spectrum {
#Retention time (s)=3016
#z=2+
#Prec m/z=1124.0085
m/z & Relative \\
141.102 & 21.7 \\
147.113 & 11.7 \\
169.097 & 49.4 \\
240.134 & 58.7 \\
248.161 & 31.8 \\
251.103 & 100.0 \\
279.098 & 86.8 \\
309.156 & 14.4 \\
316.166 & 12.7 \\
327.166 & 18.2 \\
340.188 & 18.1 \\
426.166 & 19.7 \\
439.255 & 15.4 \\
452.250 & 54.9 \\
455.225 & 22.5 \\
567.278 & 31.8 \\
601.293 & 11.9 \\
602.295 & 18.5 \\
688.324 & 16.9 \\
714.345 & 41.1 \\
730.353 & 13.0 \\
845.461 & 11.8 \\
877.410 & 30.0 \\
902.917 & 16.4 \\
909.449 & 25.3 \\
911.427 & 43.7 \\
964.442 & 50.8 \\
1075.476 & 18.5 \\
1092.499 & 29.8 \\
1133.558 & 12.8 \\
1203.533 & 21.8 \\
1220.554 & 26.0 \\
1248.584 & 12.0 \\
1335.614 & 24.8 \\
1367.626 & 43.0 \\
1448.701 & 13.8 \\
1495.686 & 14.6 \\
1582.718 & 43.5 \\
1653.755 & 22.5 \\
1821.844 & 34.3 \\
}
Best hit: DYFPAASQFQQSYFN(deam)GFTK
Certainty: 0.99
Mods: deamidation on N15
Molecular formula: C106H139N23O32
Theoretical neutral mass: 2245.9956 Da
Mass error: +3.0 ppm
Intensity explained: 84%
Backbone bonds with an ion: 15 of 18
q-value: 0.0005
Observed mass: 2246.002 Da
Order taken from the database: D1-Y2, P4-A5, G16-F17
What each peak is: a2 at 251.103; b2 at 279.098; int. PAA at 240.134; y4 at 452.250; y8 at 964.442; int. PA at 169.097; y16^2 at 911.427; y13 at 1582.718; y11 at 1367.626; y6 at 714.345; y16 at 1821.844; y5 at 567.278; y2 at 248.161; y7 at 877.410; y9 at 1092.499; y10 at 1220.554; y14 at 1653.755; int. PAASQ at 455.225; y10-NH3 at 1203.533; int. PA-CO at 141.102; b3 at 426.166; int. PAASQF at 602.295; y9-NH3 at 1075.476; int. PAAS at 327.166; y16-NH3^2 at 902.917; y12 at 1495.686; int. FPA at 316.166; y1 at 147.113

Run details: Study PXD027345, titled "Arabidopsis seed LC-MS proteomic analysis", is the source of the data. The sample is from Arabidopsis thaliana. Sample conditions: strain: Columbia-0; material: germinating seeds; genotype: wild type; extract: total protein, chloroform/methanol precipitation, tryptic digest. Protein cleavage by trypsin. These are HCD spectra acquired on Q Exactive HF.